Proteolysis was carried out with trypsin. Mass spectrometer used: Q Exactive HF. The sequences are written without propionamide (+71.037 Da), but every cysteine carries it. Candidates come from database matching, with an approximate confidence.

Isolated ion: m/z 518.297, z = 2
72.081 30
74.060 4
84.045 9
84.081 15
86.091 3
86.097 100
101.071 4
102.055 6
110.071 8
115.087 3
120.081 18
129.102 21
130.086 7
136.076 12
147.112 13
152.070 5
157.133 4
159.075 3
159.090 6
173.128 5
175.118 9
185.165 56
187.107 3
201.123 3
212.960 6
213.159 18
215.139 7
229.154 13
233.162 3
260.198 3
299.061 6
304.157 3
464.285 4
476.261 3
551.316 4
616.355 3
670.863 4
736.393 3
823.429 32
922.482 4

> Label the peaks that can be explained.
y1 147.11
y2 260.20
y4 464.29
y5 551.32
y7 736.39
y8 823.43
b2 213.16
y1-H2O 129.10
y1-NH3 130.09
a2 185.17
AS internal 159.08
VS internal 187.11
V immonium 72.08
K-NH3 immonium 84.08
L/I immonium 86.10
F immonium 120.08

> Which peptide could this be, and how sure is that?
IVSNASGFLK (prob. 99%)

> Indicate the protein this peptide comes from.
Long-chain-fatty-acid--CoA ligase (ACSL5, A0AAA9U1A1), residues 311 to 320.